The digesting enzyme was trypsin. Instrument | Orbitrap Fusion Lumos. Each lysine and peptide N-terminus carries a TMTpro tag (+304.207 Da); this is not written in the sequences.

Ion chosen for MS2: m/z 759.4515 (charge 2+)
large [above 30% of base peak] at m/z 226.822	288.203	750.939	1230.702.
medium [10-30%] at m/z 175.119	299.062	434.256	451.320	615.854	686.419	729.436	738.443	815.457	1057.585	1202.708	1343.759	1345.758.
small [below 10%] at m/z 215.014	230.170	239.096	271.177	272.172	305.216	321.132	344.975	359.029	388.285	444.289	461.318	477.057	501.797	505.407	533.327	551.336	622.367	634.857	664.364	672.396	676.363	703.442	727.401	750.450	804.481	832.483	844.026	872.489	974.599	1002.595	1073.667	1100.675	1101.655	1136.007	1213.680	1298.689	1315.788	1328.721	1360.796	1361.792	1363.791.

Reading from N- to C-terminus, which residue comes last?
Arginine (R).

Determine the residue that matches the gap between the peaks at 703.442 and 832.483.
Taking the difference yields 129.041, in agreement with glutamate (E), residue mass 129.043.

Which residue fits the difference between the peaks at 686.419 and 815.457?
Gap: 129.038 | Match: glutamate (E) | Residue mass: 129.043

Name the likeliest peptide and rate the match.
RLEEGLVELR, 0.99

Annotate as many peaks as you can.
y1 175.119 | y2-NH3 271.177 | y2 288.203 | intact tag 305.216 | b1 461.318 | b6++ 501.797 | b7++ 551.336 | b8++ 615.854 | b9++ 672.396 | y6 686.419 | b3 703.442 | parent-H2O++ 750.450 | parent-NH3++ 750.939 | y7 815.457 | b4 832.483 | b5-NH3 872.489 | a6 974.599 | b6 1002.595 | y9 1057.585 | a7 1073.667 | b7 1101.655 | a8 1202.708 | b8-NH3 1213.680 | b8 1230.702

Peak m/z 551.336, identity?
m/z 551.336 is b7++: the first 7 residues (RLEEGLV), charge 2+.